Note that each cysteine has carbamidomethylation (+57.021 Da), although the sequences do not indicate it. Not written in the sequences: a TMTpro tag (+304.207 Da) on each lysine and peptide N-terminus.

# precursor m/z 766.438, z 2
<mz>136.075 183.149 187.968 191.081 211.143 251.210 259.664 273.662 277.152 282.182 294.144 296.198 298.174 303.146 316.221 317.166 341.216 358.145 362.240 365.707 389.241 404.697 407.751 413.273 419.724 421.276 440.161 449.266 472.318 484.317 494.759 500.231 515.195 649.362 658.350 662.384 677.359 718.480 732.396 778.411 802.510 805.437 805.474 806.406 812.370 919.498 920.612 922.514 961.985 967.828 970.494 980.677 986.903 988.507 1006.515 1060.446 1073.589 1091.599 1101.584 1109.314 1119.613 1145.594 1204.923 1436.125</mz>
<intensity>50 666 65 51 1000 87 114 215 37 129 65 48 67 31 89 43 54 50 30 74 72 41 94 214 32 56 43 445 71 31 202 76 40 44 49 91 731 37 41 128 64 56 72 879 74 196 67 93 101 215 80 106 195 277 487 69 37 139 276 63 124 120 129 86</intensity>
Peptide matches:
* GSPMEISLPIAL	high
Modifications: only the fixed ones
Elemental formula: C63[13C]7H119N13[15N]2O20S
Calculated monoisotopic mass: 1530.8652 Da
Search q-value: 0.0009
Taxon: Homo sapiens
Specificity: one end was not made by the enzyme
Order not shown by the fragments: P3-M4, I10-L12
Fragment annotation: 183.149: internal LP-CO | 211.143: internal LP | 282.182: internal PIA | 298.174: internal SLP | 316.221: y3 | 362.240: b1 | 413.273: y4 | 421.276: a2 | 449.266: b2 | 649.362: a4 | 677.359: b4 | 778.411: a5 | 806.406: b5 | 919.498: b6 | 988.507: b7-H2O | 1006.515: b7 | 1091.599: a8 | 1101.584: b8-H2O | 1119.613: b8

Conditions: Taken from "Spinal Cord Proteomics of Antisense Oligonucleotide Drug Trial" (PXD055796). Taxonomy: Homo sapiens. Experimental condition: run type: fraction series; material: spinal cord tissue; extract: high-pH reversed-phase peptide fraction; fraction: 05. Cleavage enzyme: trypsin. The instrument in this experiment was Orbitrap Astral; ions were fragmented by HCD.